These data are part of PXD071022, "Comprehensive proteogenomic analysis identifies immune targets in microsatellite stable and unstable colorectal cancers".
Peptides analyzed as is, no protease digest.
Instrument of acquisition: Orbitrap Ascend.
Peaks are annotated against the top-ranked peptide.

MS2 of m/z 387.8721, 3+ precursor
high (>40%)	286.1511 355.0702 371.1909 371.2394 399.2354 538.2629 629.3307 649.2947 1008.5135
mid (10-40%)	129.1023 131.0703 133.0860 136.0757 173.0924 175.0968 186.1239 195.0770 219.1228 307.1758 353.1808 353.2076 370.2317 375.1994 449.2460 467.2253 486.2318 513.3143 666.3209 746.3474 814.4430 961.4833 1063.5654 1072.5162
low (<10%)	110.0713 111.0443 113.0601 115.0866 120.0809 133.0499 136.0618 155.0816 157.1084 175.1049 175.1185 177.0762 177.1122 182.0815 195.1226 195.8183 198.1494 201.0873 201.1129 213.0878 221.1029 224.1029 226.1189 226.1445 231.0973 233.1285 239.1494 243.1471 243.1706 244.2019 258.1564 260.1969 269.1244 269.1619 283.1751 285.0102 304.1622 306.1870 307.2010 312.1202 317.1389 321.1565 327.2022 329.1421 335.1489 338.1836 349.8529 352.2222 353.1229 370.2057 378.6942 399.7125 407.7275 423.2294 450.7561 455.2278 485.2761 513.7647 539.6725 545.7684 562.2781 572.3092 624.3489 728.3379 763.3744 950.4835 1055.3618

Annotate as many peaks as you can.
136.0757 is immonium Y, 182.0815 is y1, 258.1564 is a2, 269.1244 is b2-NH3, 286.1511 is b2, 304.1622 is b5-NH3²⁺, 321.1565 is y2-NH3, 338.1836 is y2, 371.2394 is a3, 399.2354 is b3, 467.2253 is y3, 538.2629 is y4, 624.3489 is b5, 649.2947 is y5-NH3, 666.3209 is y5, 746.3474 is y6-NH3, 763.3744 is y6

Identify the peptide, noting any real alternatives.
REIPQAERY
Confidence: confident
Other contenders: none

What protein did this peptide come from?
Catenin delta-1 (CTNND1, O60716), residues 592 to 600.

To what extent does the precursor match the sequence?
The m/z should be 387.8719 in theory, so the error is +0.6 ppm.

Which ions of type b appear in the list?
b2, b3 and b5.

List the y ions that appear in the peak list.
y1, y2, y3, y4, y5 and y6.